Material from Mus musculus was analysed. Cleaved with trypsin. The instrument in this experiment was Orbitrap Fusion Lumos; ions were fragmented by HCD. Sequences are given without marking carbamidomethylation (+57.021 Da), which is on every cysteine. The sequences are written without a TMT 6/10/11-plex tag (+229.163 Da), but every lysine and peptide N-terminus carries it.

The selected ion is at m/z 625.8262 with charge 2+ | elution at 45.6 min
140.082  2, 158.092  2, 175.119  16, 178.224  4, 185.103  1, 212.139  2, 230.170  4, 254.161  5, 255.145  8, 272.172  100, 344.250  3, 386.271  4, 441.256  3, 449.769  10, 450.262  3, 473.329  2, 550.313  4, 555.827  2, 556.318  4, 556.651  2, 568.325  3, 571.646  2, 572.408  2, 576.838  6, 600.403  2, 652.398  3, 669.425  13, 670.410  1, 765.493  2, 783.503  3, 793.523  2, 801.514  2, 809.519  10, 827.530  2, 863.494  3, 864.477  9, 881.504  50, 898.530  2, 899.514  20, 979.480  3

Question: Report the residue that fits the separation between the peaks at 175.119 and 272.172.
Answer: The gap amounts to 97.053; the matching residue is proline (P) at residue mass 97.053.

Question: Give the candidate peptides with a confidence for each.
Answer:
1. RTLS[Phospho]PDPR (prob. 0.98)

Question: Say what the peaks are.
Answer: [(158.092, "y1-NH3"), (175.119, "y1"), (230.170, "cleaved tag"), (254.161, "y2-H2O"), (255.145, "y2-NH3"), (272.172, "y2"), (386.271, "b1"), (441.256, "b6-H3PO4 2+"), (572.408, "a3"), (576.838, "precursor-H3PO4 2+"), (600.403, "b3"), (669.425, "b4-H3PO4"), (881.504, "b6-H3PO4"), (979.480, "b6")]

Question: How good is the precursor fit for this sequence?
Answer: The error is -0.4 ppm, given a calculated m/z of 625.8264.

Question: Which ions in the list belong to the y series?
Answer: y1 and y2.

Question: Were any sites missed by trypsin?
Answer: 1 left uncut: after R1.